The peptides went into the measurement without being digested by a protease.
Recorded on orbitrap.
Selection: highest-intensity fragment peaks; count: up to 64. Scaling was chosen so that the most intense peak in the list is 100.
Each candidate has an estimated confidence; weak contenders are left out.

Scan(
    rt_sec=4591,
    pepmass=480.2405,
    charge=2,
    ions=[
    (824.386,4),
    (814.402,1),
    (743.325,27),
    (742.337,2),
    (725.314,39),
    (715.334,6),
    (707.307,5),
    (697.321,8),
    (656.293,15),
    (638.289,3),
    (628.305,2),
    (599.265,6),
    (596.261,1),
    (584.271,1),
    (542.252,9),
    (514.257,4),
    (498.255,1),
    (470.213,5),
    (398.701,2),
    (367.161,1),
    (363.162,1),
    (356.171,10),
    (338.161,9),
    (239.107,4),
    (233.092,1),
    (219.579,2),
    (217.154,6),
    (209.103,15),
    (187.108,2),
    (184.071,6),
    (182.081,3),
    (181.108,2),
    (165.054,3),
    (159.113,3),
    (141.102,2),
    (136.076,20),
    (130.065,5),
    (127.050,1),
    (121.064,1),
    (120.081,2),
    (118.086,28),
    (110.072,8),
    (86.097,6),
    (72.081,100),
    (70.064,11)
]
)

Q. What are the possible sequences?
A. HAFWGGSVV
ID confidence: almost certain

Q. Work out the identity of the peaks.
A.
immonium V: 72.081
b7-H2O: 725.314
y1: 118.086
b7: 743.325
b6: 656.293
b2: 209.103
b3: 356.171
b3-H2O: 338.161
b4: 542.252
immonium H: 110.072
a7: 715.334
y2: 217.154
b8-H2O: 824.386
a4: 514.257
b6-H2O: 638.289
int(SV-CO): 159.113
a2: 181.108
int(SV): 187.108
immonium F: 120.081
b7-H2O++: 363.162

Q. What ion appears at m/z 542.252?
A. m/z 542.252 is due to b4, that is, the first 4 residues (HAFW), charge 1+.

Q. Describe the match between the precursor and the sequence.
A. From the calculated m/z, 480.2403, an error of +0.4 ppm follows.